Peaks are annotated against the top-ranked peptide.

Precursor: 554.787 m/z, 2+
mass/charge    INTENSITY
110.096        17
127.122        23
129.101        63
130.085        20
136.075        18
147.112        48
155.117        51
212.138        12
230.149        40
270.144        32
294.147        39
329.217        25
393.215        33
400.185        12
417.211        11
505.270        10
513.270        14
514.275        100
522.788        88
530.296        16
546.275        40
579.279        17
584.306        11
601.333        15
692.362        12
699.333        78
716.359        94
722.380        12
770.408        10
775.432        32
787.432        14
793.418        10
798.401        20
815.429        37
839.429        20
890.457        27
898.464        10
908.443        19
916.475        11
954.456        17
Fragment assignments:
m/z 716.359: b6
m/z 522.788: parent-CH4SO++
m/z 699.333: b6-NH3
m/z 129.101: y1-H2O
m/z 155.117: b1
m/z 147.112: y1
m/z 230.149: y2-CH4SO
m/z 546.275: parent-NH3++
m/z 294.147: y2
m/z 815.429: b7
m/z 393.215: y3
m/z 270.144: b2
m/z 775.432: y7-CH4SO
m/z 890.457: y8-CH4SO
m/z 329.217: y3-CH4SO
m/z 127.122: a1
m/z 798.401: b7-NH3
m/z 839.429: y7
m/z 130.085: y1-NH3
m/z 954.456: y8
m/z 579.279: y5
m/z 530.296: b4
m/z 601.333: b5
m/z 787.432: a7
m/z 513.270: b4-NH3
m/z 692.362: y6
m/z 400.185: b3-NH3
m/z 417.211: b3
m/z 584.306: b5-NH3
m/z 898.464: b8-CH4SO
Candidate: (+26)-KDFLADVM(ox)K
Probability correct: 0.90
Modified residues: an acetaldehyde adduct on the N-terminus and oxidation on M8
Cleavages seen: 8 of 8
Measured neutral mass: 1107.559 Da

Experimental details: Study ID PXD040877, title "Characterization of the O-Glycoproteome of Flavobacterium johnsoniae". Source organism: Flavobacterium johnsoniae UW101. Sample conditions: strain: UW101; extract: SDS-PAGE gel bands, trypsin digest. The peptides come from proteins digested with trypsin. MS instrument: Orbitrap Fusion Lumos.